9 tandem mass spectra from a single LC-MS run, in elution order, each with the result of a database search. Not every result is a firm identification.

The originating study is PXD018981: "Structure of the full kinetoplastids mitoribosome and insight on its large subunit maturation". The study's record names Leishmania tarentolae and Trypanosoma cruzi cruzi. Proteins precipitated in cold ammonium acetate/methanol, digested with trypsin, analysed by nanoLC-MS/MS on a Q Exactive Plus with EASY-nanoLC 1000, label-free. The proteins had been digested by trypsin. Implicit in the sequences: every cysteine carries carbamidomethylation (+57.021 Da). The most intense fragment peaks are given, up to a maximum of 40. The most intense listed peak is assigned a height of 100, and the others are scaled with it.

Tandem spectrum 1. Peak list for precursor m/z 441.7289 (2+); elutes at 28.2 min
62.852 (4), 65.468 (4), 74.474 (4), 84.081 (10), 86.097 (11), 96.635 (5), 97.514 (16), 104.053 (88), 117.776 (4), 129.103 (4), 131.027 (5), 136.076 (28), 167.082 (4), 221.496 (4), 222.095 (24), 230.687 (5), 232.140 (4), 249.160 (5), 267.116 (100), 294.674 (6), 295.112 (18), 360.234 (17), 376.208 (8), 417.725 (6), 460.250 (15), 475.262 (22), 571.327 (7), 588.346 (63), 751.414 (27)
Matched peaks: imm(K-17) = 84.081, imm(L/I) = 86.097, imm(M) = 104.053, y1-18 = 129.103, imm(Y) = 136.076, a2 = 267.116, y5^2 = 294.674, b2 = 295.112, y3 = 360.234, y6^2 = 376.208, y4 = 475.262, y5 = 588.346, y6 = 751.414
Hits:
  MYIDRGK, 95%
Calculated mass: 881.4429 Da
Error: +0.4 ppm
Measured neutral mass: 881.443 Da

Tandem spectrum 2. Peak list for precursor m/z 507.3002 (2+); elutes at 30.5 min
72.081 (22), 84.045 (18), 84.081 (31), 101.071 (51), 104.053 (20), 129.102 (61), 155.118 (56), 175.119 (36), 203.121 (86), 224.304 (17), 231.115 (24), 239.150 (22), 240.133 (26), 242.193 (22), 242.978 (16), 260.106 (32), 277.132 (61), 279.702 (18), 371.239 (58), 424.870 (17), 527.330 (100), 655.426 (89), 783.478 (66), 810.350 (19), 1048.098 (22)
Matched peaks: imm(V) = 72.081, imm(Q-17) = 84.045, imm(K-17) = 84.081, imm(Q) = 101.071, imm(M) = 104.053, y1 = 175.119, a2 = 203.121, b2 = 231.115, internal MQ = 260.106, y3 = 371.239, y5 = 527.330, y6 = 655.426, y7 = 783.478
Hits:
  VMQKGVPVR, 99%
Calculated mass: 1012.5852 Da
Error: +0.7 ppm
Measured neutral mass: 1012.586 Da

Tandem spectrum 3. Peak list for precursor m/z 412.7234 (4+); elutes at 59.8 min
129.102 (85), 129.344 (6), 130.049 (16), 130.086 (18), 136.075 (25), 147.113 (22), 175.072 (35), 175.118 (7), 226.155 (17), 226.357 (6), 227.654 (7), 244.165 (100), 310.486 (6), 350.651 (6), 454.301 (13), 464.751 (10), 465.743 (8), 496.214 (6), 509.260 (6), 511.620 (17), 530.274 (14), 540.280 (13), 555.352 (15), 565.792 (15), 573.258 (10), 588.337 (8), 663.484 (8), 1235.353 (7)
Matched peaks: y1-18 = 129.102, y1-17 = 130.086, imm(Y) = 136.075, y1 = 147.113, a2 = 175.072, y2-18 = 226.155, y4^2 = 227.654, y2 = 244.165, y4 = 454.301, y13^3 = 511.620, y5 = 555.352, b5 = 573.258
Hits:
  DSVRDYQTKTPLPK, 90%
Calculated mass: 1646.8628 Da
Error: +1.0 ppm
Measured neutral mass: 1646.864 Da

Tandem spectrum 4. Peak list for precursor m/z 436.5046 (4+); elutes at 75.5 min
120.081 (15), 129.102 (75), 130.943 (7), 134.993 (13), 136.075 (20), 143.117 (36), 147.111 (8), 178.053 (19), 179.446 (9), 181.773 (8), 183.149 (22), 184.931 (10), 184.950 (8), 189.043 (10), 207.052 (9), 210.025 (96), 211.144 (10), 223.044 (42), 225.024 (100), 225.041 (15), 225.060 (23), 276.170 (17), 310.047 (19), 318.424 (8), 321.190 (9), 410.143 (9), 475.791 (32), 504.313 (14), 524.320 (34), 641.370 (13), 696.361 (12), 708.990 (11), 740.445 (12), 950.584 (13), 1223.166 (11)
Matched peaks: imm(F) = 120.081, y1-18 = 129.102, imm(Y) = 136.075, a2 = 143.117, y1 = 147.111, y6^2 = 321.190, y9^2 = 475.791, y5 = 504.313, y10^2 = 524.320, y6 = 641.370, b6 = 696.361, y7 = 740.445, y9 = 950.584
Hits:
  GLFKSYPPLVHASAKK, 90%
Calculated mass: 1741.9879 Da
Error: +0.8 ppm
Measured neutral mass: 1741.989 Da

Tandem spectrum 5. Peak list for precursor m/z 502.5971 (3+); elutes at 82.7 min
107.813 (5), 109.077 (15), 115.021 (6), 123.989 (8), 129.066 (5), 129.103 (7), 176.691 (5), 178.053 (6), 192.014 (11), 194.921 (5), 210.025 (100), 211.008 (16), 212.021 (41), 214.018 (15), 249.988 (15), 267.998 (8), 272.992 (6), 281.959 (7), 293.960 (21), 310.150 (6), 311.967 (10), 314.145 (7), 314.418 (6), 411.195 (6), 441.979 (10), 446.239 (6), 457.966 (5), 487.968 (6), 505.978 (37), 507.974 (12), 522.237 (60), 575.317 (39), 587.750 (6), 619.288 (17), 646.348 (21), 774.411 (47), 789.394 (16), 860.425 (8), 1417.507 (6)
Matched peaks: y1-18 = 129.103, b5^2 = 310.150, internal AAGN = 314.145, b4 = 522.237, y6 = 575.317, b5 = 619.288, y7 = 646.348, y9 = 774.411, b7 = 789.394, b8 = 860.425
Hits:
  KMDFPIGAAGNASVK, 90%
Calculated mass: 1504.7708 Da
Error: -0.9 ppm
Taxon: Trypanosoma cruzi
Measured neutral mass: 1504.769 Da

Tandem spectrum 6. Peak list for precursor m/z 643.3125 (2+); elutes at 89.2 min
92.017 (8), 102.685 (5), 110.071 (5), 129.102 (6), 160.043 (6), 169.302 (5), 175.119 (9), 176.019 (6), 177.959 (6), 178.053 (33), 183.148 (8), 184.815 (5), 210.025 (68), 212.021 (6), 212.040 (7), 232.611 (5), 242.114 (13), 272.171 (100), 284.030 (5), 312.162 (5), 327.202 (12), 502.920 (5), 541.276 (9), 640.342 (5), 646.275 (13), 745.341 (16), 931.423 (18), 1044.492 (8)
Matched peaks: y1 = 175.119, b3 = 242.114, y2 = 272.171, b5 = 541.276, b6 = 640.342, y6 = 646.275, y7 = 745.341, y8 = 931.423, y9 = 1044.492
Hits:
  SGPLWVGSDDPR, 99%
Calculated mass: 1284.6099 Da
Error: +0.5 ppm
Measured neutral mass: 1284.610 Da

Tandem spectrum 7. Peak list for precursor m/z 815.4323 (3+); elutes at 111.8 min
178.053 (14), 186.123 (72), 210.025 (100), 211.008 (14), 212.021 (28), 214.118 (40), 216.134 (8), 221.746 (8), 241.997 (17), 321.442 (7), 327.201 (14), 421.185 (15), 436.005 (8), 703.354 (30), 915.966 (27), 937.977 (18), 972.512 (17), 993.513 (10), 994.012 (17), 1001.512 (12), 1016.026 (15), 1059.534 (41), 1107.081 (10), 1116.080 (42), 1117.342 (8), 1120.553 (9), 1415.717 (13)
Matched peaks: a2 = 186.123, b2 = 214.118, b3 = 327.201, y4 = 421.185, y7 = 703.354, y17^2 = 915.966, y18^2 = 972.512, y19^2 = 1016.026, y20^2 = 1059.534, y21-18^2 = 1107.081, y21^2 = 1116.080
Hits:
  NVLSSLTNNRPGFIIDGPKGCGK, 90%
Calculated mass: 2443.2642 Da
Error: +4.5 ppm
Measured neutral mass: 2443.275 Da

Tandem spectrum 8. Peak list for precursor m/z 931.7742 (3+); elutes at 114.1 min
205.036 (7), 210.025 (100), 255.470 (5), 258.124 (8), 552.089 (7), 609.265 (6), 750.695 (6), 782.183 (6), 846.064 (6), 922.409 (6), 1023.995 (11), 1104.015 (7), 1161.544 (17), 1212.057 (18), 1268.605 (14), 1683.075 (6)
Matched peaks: b2 = 258.124, y23^3 = 846.064, y19^2 = 1023.995, y20^2 = 1104.015, y21^2 = 1161.544, y22^2 = 1212.057, y23^2 = 1268.605
Hits:
  AWITDCGQSSGAKLEEAQRALCGER, 60%
  something else, 40%
Measured neutral mass: 2792.301 Da

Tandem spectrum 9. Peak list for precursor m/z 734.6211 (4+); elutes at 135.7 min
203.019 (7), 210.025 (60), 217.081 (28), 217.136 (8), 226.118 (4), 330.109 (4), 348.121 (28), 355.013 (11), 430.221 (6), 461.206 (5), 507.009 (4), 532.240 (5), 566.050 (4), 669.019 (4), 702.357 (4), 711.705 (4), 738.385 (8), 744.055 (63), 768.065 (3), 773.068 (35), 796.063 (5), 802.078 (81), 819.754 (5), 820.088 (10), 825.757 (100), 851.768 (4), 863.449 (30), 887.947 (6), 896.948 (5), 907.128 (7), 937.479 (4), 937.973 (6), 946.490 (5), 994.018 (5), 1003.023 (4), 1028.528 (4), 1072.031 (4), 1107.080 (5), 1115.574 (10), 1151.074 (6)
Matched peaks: b2 = 217.081, internal PQ = 226.118, b3-18 = 330.109, b3 = 348.121, y8^2 = 430.221, b4 = 461.206, b5 = 532.240, y18^3 = 669.019, y19^3 = 711.705, y20^3 = 744.055, y21^3 = 773.068, y22^3 = 802.078, y23^3 = 825.757, y24^3 = 863.449, y16-18^2 = 887.947, y16^2 = 896.948, y25^3 = 907.128, y17-18^2 = 937.479, y17-17^2 = 937.973, y17^2 = 946.490, y18-18^2 = 994.018, y18^2 = 1003.023, y20^2 = 1115.574
Hits:
  TDMLASSPQLVTAVFRETEAAAERADR, 90%
Calculated mass: 2934.4505 Da
Error: +1.6 ppm
Measured neutral mass: 2934.455 Da